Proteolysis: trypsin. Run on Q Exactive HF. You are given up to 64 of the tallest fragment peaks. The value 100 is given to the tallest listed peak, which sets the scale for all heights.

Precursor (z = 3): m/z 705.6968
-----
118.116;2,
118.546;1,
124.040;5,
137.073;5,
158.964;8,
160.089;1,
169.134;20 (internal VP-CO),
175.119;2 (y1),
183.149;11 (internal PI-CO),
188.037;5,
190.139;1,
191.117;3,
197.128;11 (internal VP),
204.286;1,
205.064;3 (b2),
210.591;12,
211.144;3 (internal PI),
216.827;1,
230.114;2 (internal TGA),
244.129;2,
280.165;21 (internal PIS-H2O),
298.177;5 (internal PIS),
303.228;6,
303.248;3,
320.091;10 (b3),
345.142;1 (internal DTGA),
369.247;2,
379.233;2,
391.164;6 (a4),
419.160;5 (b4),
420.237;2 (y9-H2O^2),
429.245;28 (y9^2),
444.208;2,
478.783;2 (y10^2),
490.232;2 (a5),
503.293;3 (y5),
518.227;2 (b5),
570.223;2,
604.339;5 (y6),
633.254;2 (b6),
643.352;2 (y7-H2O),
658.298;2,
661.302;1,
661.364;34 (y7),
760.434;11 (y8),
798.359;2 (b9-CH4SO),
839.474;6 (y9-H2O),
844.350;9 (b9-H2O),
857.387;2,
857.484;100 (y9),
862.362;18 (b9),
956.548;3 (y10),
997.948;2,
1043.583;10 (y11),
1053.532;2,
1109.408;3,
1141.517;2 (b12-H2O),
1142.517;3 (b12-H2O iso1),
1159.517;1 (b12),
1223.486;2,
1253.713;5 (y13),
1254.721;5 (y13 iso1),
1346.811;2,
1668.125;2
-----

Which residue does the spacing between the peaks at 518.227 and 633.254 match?
Gap of 115.027 observed, consistent with residue mass 115.027 for aspartate (D).

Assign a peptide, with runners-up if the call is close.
{"GM[+15.9949]DVVDTGAPISVPVGTGTLGR": "99%"}

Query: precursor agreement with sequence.
The m/z should be 705.6965 in theory, so the error is +0.4 ppm.

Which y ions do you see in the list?
y1, y5, y6, y7, y8, y9, y10, y11 and y13.